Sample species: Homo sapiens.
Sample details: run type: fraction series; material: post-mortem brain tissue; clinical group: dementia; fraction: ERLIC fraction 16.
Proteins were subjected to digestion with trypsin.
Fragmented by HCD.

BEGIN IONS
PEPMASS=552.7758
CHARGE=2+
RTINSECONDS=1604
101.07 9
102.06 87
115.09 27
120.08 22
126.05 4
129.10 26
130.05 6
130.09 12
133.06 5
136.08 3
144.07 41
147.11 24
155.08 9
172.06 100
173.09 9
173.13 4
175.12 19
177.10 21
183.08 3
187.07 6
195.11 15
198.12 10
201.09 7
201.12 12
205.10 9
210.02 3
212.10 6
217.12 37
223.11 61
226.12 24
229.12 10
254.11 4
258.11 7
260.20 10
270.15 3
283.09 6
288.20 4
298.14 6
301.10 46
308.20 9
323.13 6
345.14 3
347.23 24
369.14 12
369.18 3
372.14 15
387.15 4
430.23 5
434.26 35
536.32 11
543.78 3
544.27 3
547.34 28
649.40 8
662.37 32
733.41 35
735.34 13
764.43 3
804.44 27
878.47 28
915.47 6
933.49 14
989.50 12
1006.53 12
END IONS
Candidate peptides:
1) (ac)-EEAADLSSLK - 0.99
Modified residues: acetylation on the N-terminus
Chemical formula: C46H77N11O20
Mass error: +2.2 ppm
Share of listed intensity explained: 59%
Protein match: Peroxiredoxin-like 2A (PRXL2A, Q9BRX8)
Position in protein: 90-99
Protein's organism: Homo sapiens
Observed mass: 1103.537 Da
Marked peaks:
* 147.11 = y1
* 260.20 = y2
* 347.23 = y3
* 434.26 = y4
* 547.34 = y5
* 662.37 = y6
* 733.41 = y7
* 804.44 = y8
* 933.49 = y9
* 172.06 = b1
* 301.10 = b2
* 372.14 = b3
* 129.10 = y1-H2O
* 130.09 = y1-NH3
* 915.47 = y9-H2O
* 283.09 = b2-H2O
* 144.07 = a1
* 173.09 = int EA-CO
* 173.13 = int LS-CO
* 183.08 = int EA-H2O
* 187.07 = int AD
* 201.09 = int EA
* 201.12 = int LS
* 229.12 = int DL
* 258.11 = int AAD
* 387.15 = int EAAD
* 102.06 = Imm-E